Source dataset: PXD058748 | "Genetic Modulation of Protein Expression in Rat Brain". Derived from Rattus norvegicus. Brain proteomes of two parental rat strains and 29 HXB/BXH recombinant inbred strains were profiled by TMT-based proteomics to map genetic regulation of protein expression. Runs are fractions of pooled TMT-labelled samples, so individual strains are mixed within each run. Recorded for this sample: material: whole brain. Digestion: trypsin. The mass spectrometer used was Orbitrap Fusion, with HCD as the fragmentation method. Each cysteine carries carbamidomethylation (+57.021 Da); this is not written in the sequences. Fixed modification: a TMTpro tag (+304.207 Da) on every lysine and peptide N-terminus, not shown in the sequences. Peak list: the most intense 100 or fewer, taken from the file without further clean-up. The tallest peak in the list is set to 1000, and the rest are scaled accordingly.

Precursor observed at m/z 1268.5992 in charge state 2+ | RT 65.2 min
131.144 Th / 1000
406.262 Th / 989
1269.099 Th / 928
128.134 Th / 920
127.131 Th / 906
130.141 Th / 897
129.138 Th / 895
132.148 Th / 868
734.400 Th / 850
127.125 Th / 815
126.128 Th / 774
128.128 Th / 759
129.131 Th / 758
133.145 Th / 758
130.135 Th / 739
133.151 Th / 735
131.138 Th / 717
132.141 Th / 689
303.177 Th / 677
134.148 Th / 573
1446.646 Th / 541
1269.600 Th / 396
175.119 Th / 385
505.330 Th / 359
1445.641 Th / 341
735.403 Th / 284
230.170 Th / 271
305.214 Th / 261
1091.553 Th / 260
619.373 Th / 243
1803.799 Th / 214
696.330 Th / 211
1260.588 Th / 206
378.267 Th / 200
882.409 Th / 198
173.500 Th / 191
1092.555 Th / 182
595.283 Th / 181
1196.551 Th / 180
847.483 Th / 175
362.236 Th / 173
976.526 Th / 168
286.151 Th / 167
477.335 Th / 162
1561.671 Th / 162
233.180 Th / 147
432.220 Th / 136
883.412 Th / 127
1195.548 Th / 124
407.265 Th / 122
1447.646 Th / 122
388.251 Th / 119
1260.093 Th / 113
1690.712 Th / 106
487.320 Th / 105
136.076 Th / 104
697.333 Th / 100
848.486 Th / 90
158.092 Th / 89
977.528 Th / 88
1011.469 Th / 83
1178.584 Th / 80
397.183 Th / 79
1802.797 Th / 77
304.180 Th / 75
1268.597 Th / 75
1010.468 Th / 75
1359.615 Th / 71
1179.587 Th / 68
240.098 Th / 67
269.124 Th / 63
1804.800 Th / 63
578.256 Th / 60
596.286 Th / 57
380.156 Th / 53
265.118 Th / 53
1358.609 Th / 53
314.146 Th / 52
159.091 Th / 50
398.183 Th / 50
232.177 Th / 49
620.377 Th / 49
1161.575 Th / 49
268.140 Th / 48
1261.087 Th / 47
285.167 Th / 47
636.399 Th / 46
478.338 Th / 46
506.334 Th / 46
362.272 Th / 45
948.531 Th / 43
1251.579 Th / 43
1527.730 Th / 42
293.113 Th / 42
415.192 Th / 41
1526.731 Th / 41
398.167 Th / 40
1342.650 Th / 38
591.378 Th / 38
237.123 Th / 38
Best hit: TVNDLEDSYGQQWTYEQR, confident
Mods: only the fixed ones; Molecular formula: C104[13C]7H163N27[15N]2O39; Intensity explained: 87%; Organism: Rattus norvegicus; Neutral mass: 2535.184 Da
What each peak is: 126.13 = reporter, 127.13 = reporter, 127.13 = reporter, 128.13 = reporter, 128.13 = reporter, 129.13 = reporter, 129.14 = reporter, 130.14 = reporter, 130.14 = reporter, 131.14 = reporter, 131.14 = reporter, 132.14 = reporter, 132.15 = reporter, 133.15 = reporter, 133.15 = reporter, 134.15 = reporter, 136.08 = imm. Y, 158.09 = y1-NH3, 159.09 = imm. W, 175.12 = y1, 237.12 = int TY-CO, 265.12 = int TY, 285.17 = y2-H2O, 286.15 = y2-NH3, 293.11 = int YE, 303.18 = y2, 304.18 = y2 13C, 305.21 = intact tag, 314.15 = int GQQ, 378.27 = a1, 406.26 = b1, 407.27 = b1 13C, 415.19 = y3-NH3, 432.22 = y3, 477.34 = a2, 478.34 = a2 13C, 487.32 = b2-H2O, 505.33 = b2, 506.33 = b2 13C, 578.26 = y4-NH3, 591.38 = a3, 595.28 = y4, 596.29 = y4 13C, 619.37 = b3, 620.38 = b3 13C, 696.33 = y5, 697.33 = y5 13C, 734.40 = b4, 735.40 = b4 13C, 847.48 = b5, 848.49 = b5 13C, 882.41 = y6, 883.41 = y6 13C, 948.53 = a6, 976.53 = b6, 977.53 = b6 13C, 1010.47 = y7, 1011.47 = y7 13C, 1091.55 = b7, 1092.56 = b7 13C, 1178.58 = b8, 1179.59 = b8 13C, 1195.55 = y9, 1196.55 = y9 13C, 1260.09 = parent-NH3^2, 1260.59 = parent-NH3^2 13C, 1261.09 = parent-NH3^2 13C2, 1268.60 = parent^2, 1358.61 = y10, 1359.62 = y10 13C, 1445.64 = y11, 1446.65 = y11 13C, 1447.65 = y11 13C2, 1526.73 = b11, 1527.73 = b11 13C, 1802.80 = y14